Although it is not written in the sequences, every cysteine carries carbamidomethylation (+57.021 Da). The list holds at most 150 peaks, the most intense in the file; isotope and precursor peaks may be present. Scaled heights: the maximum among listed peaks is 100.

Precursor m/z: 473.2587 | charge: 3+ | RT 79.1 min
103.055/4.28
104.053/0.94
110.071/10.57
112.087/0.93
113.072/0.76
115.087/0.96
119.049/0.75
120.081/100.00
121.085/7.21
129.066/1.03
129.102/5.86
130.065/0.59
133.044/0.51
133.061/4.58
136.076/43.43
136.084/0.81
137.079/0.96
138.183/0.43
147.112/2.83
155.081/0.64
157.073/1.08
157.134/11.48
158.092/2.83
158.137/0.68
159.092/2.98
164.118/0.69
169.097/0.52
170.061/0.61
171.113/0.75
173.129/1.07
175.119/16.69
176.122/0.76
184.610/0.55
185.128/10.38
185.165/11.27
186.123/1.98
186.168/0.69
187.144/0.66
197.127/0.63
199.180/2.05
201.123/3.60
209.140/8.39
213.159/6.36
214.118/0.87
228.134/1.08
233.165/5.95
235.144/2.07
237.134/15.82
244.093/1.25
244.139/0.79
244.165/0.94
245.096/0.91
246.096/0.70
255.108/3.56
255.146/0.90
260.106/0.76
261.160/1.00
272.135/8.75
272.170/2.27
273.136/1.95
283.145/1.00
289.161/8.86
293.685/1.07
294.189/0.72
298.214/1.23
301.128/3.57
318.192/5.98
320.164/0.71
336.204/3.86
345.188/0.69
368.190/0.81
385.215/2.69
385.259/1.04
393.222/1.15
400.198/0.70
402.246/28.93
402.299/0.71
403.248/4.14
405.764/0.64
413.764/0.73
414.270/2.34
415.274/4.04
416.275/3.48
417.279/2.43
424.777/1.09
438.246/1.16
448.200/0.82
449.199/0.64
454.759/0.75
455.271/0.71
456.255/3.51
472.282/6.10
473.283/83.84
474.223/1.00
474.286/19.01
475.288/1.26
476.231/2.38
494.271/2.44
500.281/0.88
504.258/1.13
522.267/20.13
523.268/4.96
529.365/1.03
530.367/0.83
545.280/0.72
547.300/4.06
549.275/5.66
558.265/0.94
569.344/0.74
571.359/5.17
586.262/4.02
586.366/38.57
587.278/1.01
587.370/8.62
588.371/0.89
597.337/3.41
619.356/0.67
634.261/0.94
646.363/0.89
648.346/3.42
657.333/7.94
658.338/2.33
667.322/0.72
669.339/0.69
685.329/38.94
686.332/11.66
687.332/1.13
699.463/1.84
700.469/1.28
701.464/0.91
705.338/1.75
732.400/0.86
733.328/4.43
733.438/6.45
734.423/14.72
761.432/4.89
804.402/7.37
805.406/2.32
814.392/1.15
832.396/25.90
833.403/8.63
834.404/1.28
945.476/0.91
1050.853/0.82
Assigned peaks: 175.119 is y1 +R, 289.161 is y2 +N, 402.246 is y3 +I, 586.366 is y5 +IA, 293.685 is y5^2+, 733.438 is y6 +F, 237.134 is b2 +HV, 336.204 is b3 +V, 393.222 is b4 +G, 522.267 is b5 +E, 685.329 is b6 +Y, 832.396 is b7 +F, 945.476 is b8 +I, 158.092 is y1-NH3, 272.135 is y2-NH3, 385.215 is y3-NH3, 455.271 is y4-H2O, 456.255 is y4-NH3, 569.344 is y5-NH3, 318.192 is b3-H2O, 504.258 is b5-H2O, 667.322 is b6-H2O, 814.392 is b7-H2O, 209.140 is a2, 494.271 is a5, 657.333 is a6, 804.402 is a7, 157.134 is internal-IA-CO, 185.128 is internal-IA, 228.134 is internal-IN, 233.165 is internal-FI-CO, 261.160 is internal-FI, 298.214 is internal-IAI, 449.199 is internal-VGEY, 110.071 is immonium H, 112.087 is immonium R-NH3, 120.081 is immonium F, 136.076 is immonium Y, 121.085 is immonium F isotope, 137.079 is immonium Y isotope, 158.137 is internal-IA-CO isotope, 176.122 is y1 isotope, 273.136 is y2-NH3 isotope, 294.189 is y5^2+ isotope, 403.248 is y3 isotope, 523.268 is b5 isotope, 587.370 is y5 isotope, 588.371 is y5 2nd isotope, 658.338 is a6 isotope, 686.332 is b6 isotope, 687.332 is b6 2nd isotope, 805.406 is a7 isotope, 833.403 is b7 isotope, 834.404 is b7 2nd isotope
Candidates:
* HVVGEYFIAINR (firm, 99%)
Modifications: none | Calculated mass: 1416.7514 Da | Precursor error: +2.0 ppm | Backbone bonds with an ion: 10 of 11 | Source protein: Uncharacterized protein (NEMVEDRAFT_v1g242245, A7S1R9) | Position in protein: 187-198 | Measured neutral mass: 1416.754 Da | Residues the ladder does not order: H1-V2

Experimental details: Sample from Nematostella vectensis. The proteins underwent trypsin digestion. Acquisition: HCD on Q Exactive.